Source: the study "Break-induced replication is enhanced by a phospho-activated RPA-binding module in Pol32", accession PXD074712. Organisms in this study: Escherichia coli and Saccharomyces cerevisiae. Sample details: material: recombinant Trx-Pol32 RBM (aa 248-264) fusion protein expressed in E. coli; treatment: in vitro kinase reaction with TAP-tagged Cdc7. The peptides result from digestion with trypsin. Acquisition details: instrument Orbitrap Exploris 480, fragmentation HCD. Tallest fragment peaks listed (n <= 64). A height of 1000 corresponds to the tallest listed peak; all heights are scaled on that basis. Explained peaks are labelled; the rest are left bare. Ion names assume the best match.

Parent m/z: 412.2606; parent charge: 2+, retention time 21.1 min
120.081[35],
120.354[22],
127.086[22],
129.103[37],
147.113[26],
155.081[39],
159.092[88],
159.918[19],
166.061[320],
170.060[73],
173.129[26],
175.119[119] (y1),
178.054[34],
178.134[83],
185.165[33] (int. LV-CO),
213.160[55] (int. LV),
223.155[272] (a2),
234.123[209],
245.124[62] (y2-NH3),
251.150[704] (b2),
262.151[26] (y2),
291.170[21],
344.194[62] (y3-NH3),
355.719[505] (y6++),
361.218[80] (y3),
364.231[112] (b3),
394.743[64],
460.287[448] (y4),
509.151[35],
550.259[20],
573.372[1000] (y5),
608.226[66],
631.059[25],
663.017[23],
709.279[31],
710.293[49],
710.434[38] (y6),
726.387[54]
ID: LHLVVSR
ID confidence: 99%
Other contenders: n/a
PTMs: none; Calculated monoisotopic mass: 822.5076 Da; Bonds covered: 6 of 6; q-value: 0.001; Neutral mass: 822.507 Da